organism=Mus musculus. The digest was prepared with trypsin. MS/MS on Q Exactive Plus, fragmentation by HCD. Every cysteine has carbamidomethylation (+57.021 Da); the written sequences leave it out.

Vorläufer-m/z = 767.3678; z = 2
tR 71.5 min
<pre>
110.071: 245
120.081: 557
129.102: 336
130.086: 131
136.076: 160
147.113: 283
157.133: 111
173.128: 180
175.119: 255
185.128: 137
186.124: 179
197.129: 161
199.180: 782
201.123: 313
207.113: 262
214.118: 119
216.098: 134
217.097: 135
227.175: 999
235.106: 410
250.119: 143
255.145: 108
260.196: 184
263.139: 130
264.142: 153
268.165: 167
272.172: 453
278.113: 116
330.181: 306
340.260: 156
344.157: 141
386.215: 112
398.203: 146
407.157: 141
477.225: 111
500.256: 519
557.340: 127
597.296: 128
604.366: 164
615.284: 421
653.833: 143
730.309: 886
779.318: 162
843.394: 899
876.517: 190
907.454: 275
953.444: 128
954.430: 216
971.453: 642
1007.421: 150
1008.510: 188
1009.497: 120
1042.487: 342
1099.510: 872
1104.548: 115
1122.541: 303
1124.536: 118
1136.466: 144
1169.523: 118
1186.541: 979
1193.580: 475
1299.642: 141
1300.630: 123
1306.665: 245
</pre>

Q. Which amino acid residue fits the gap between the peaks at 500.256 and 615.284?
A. A residue mass of 115.027, that of aspartate (D), matches the observed gap of 115.028.

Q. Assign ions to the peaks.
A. 120.081 = immonium F, 173.128 = internal-SL-CO, 175.119 = y1+, 201.123 = internal-SL, 207.113 = a2+, 216.098 = internal-SGA, 217.097 = b2-H2O+, 235.106 = b2+, 255.145 = y2-NH3+, 272.172 = y2+, 330.181 = b3-H2O+, 344.157 = internal-SGAQ, 386.215 = y3+, 477.225 = y8-H2O++, 500.256 = y4+, 615.284 = y5+, 730.309 = y6+, 843.394 = y7+, 953.444 = y8-H2O+, 954.430 = y8-NH3+, 971.453 = y8+, 1042.487 = y9+, 1099.510 = y10+, 1169.523 = y11-NH3+, 1186.541 = y11+

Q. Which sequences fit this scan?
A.
- FSLSGAQIDDNNPR - 0.99

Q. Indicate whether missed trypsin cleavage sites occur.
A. It has none.